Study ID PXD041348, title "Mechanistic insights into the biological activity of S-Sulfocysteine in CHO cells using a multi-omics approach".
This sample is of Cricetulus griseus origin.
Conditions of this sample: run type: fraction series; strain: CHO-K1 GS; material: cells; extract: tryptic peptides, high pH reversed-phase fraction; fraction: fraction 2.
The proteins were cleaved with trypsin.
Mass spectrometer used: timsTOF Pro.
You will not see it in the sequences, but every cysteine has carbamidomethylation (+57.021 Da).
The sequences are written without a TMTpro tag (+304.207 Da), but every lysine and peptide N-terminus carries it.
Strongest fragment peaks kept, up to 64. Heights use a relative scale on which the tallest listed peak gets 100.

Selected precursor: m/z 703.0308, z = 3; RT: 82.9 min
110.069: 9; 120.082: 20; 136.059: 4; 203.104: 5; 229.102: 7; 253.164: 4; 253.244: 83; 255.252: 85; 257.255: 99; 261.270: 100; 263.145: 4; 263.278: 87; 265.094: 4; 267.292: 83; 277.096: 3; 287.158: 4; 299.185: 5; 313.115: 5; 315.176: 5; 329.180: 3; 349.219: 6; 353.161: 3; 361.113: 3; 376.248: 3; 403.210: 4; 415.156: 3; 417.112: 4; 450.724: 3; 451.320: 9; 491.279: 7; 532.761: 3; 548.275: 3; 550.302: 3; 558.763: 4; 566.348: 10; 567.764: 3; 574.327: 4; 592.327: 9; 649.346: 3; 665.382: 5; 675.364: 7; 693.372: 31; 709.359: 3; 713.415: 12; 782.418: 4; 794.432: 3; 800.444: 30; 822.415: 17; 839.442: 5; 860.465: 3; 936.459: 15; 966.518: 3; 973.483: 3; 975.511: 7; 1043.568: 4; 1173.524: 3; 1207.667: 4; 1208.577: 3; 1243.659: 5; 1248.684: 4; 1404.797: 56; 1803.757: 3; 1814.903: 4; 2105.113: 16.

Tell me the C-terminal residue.
That is lysine (K).

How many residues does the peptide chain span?
14 residues in total.

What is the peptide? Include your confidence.
ADTTENQSGVSFDK
Reliability: 99%
Also possible: nothing close

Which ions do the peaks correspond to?
  120.082 immonium F
  376.248 b1
  451.320 y1
  491.279 b2
  566.348 y2
  592.327 b3
  665.382 a4
  675.364 b4-H2O
  693.372 b4
  713.415 y3
  800.444 y4
  822.415 b5
  936.459 b6
  1043.568 y7
  1208.577 b9

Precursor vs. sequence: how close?
A theoretical m/z of 703.0315 puts the error at -1.0 ppm.

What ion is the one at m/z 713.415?
m/z 713.415 is due to y3, that is, the last 3 residues (FDK), charge 1+.

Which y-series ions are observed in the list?
y1, y2, y3, y4 and y7.

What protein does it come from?
Sodium/potassium-transporting ATPase subunit alpha (H671_1g1941, A0A061IKK9), residues 420 to 433; the same sequence is also encoded elsewhere (other genes: 2).